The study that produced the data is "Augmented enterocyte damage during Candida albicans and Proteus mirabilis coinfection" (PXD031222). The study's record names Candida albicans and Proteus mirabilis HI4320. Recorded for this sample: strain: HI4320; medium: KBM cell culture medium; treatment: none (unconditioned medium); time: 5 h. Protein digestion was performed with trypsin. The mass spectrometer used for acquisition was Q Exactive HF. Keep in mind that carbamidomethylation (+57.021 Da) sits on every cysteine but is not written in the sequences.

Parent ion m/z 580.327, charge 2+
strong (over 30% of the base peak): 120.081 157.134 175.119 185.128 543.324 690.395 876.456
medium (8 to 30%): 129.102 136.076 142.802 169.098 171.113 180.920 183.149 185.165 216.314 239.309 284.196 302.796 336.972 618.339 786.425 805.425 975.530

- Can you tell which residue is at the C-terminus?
  Arginine, symbol R.

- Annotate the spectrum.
  175.119 is y1; 543.324 is y5; 690.395 is y6; 805.425 is y7; 876.456 is y8; 975.530 is y9; 185.128 is b2; 284.196 is b3; 157.134 is a2; 171.113 is int. VA; 120.081 is imm(F)

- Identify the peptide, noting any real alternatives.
  ALVADFPGLTR
Confidence: confident, 99%
Competing matches: none in contention

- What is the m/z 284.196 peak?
  m/z 284.196 represents b3, namely the first 3 residues (ALV), charge 1+.

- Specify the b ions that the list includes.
  b2 and b3.

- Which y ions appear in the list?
  y1, y5, y6, y7, y8 and y9.

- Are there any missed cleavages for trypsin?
  Missed cleavages: none.